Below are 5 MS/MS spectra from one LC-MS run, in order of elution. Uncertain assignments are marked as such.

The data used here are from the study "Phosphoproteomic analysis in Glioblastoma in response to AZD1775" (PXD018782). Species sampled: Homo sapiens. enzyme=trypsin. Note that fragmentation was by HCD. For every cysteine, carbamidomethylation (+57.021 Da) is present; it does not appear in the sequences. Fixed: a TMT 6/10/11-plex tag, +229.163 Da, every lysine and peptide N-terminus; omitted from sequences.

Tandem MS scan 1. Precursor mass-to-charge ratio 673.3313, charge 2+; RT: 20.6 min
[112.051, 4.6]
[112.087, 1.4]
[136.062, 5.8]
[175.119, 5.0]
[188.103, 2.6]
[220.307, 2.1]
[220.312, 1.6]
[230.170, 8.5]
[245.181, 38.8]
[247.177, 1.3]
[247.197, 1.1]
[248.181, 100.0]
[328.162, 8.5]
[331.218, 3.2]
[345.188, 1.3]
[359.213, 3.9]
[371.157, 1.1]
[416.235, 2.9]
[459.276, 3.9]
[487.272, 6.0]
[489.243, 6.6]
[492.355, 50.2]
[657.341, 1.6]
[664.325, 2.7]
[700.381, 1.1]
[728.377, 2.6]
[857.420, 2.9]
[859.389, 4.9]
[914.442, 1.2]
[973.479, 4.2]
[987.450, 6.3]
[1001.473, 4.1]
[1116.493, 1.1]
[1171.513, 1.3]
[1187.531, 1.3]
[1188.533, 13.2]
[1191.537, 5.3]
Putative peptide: EGAP(+15.99)GAEGSP(+15.99)GR
Confidence in the match: fair, 75%
Peak identities: 112.087 [R-NH3 immonium], 175.119 [y1], 230.170 [intact tag], 328.162 [y3-NH3], 331.218 [a1], 345.188 [y3], 359.213 [b1], 371.157 [internal P(+15.99)GAE], 416.235 [b2], 459.276 [a3], 487.272 [b3], 489.243 [y5], 657.341 [b5], 664.325 [parent-H2O 2+], 700.381 [a6], 728.377 [b6], 857.420 [b7], 859.389 [y9], 914.442 [b8], 973.479 [a9], 987.450 [y11], 1001.473 [b9]

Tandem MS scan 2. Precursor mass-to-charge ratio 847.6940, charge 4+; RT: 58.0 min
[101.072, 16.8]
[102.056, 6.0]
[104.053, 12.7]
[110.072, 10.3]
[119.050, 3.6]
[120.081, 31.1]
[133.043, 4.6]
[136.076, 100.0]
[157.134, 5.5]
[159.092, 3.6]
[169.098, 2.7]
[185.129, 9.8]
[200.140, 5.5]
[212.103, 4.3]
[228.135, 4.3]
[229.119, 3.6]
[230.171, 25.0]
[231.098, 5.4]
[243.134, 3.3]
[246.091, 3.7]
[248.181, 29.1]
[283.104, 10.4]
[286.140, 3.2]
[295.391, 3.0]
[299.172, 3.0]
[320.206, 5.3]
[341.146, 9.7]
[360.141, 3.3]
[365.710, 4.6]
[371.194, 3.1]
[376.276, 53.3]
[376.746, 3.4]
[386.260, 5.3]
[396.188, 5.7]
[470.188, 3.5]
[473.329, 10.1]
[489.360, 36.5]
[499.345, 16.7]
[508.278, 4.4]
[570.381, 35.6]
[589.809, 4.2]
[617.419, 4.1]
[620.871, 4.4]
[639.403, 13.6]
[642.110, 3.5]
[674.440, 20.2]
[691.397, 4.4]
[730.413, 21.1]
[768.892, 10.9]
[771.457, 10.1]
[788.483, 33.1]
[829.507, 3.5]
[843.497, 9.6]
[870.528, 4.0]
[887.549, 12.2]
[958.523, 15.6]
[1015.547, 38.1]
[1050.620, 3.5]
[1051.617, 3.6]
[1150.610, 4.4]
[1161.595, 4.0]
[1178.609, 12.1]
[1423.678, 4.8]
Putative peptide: GVLACLDGYMNIALEQTEEYVNGQLK as its M+1 isotope
Confidence in the match: firm, 98%
Peak identities: 101.072 [Q immonium], 102.056 [E immonium], 104.053 [M immonium], 133.043 [C(cam) immonium], 136.076 [Y immonium], 157.134 [internal LA-CO], 185.129 [internal LA], 200.140 [internal NI-CO], 228.135 [internal NI], 229.119 [internal LD], 230.171 [intact tag], 231.098 [internal TE], 243.134 [internal LE], 246.091 [internal MN], 286.140 [internal LDG], 299.172 [internal NIA], 360.141 [internal TEE], 371.194 [internal LEQ], 376.276 [y1], 386.260 [b2], 489.360 [y2], 499.345 [b3], 570.381 [b4], 617.419 [y3], 674.440 [y4], 730.413 [b5], 771.457 [y5-NH3], 788.483 [y5], 843.497 [b6], 870.528 [y6-NH3], 887.549 [y6], 958.523 [b7], 1015.547 [b8], 1050.620 [y7], 1051.617 [y7 13C], 1150.610 [a9], 1178.609 [b9]

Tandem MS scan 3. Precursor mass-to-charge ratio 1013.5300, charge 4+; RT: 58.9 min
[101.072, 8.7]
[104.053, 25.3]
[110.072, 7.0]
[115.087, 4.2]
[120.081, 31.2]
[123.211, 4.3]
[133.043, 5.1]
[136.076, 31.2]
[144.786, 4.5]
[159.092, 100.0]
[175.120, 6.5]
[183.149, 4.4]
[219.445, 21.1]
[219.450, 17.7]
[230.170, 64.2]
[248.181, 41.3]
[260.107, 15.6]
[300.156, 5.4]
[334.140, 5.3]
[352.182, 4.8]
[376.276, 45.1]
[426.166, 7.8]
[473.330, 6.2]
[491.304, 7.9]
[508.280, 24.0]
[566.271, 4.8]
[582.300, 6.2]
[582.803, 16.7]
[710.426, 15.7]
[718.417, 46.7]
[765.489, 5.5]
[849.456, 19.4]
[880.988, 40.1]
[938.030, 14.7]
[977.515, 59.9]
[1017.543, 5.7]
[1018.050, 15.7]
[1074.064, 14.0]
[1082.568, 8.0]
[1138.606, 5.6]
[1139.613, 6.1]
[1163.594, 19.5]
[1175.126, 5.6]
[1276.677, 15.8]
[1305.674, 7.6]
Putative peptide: FMPIMQWLYFDALECLPEDKEVLTEDK as its M+3 isotope
Confidence in the match: good, 90%
Peak identities: 101.072 [Q immonium], 104.053 [M immonium], 120.081 [F immonium], 133.043 [C(cam) immonium], 136.076 [Y immonium], 159.092 [W immonium], 230.170 [intact tag], 260.107 [internal MQ], 300.156 [internal DAL], 334.140 [internal FDA], 376.276 [y1], 426.166 [internal YFD], 491.304 [y2], 508.280 [b2], 710.426 [y8 2+], 718.417 [b4], 849.456 [b5], 880.988 [y11 2+], 977.515 [b6], 1017.543 [y13 2+], 1018.050 [y13 2+ 13C], 1138.606 [y15 2+], 1163.594 [b7], 1276.677 [b8]

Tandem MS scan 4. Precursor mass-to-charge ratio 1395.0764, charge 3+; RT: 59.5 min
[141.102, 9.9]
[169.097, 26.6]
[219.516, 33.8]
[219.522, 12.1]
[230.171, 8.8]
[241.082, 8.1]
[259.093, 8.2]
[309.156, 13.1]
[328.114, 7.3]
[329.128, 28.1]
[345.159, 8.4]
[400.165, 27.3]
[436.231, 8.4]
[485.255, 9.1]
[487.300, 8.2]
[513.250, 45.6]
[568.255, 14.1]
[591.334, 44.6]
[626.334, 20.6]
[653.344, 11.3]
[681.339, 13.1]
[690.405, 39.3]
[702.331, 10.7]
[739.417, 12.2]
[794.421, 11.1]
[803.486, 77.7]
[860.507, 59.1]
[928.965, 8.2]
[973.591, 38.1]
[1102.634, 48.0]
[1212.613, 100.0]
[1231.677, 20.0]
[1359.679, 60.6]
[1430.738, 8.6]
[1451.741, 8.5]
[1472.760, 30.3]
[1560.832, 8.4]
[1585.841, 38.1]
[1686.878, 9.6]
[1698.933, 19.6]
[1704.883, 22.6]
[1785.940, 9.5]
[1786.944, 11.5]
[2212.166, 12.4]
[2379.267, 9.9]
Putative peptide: FVDVLGLEEESLGSVPAPACALLLLFPLTAQHENFR as its M+1 isotope
Confidence in the match: good, 90%
Peak identities: 141.102 [internal PA-CO], 169.097 [internal PA], 230.171 [intact tag], 241.082 [internal EE-H2O], 259.093 [internal EE], 329.128 [internal PAC], 345.159 [internal CAL], 400.165 [internal APAC], 436.231 [y3], 513.250 [internal PACAL], 568.255 [internal PAPACA], 591.334 [b3], 626.334 [internal PACALL], 690.405 [b4], 702.331 [y5], 803.486 [b5], 860.507 [b6], 973.591 [b7], 1102.634 [b8], 1212.613 [y10], 1231.677 [b9], 1359.679 [y11], 1472.760 [y12], 1560.832 [b12], 1585.841 [y13], 1686.878 [b14-H2O], 1698.933 [y14], 1704.883 [b14], 1785.940 [b15-H2O], 1786.944 [b15-H2O 13C], 2379.267 [y21]

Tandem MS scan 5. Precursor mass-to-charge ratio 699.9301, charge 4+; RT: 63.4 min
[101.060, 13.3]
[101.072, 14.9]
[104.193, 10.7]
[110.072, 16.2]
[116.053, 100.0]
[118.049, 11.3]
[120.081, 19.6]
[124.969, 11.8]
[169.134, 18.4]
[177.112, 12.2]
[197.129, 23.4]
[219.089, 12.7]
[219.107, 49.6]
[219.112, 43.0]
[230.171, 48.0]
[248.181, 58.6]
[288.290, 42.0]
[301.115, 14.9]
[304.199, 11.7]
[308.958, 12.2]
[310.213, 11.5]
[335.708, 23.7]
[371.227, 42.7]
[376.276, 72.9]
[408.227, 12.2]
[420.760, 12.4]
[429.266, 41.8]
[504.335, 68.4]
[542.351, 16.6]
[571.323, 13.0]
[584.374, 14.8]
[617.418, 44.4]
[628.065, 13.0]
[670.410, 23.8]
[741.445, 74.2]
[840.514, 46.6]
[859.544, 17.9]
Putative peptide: AQIQAVIDANIFPVLIEILQK as its M+2 isotope
Confidence in the match: good, 85%
Peak identities: 101.072 [Q immonium], 120.081 [F immonium], 169.134 [internal PV-CO], 197.129 [internal PV], 230.171 [intact tag], 301.115 [internal DAN], 310.213 [internal PVL], 376.276 [y1], 429.266 [b2], 504.335 [y2], 542.351 [b3], 617.418 [y3], 670.410 [b4], 741.445 [b5], 840.514 [b6], 859.544 [y5]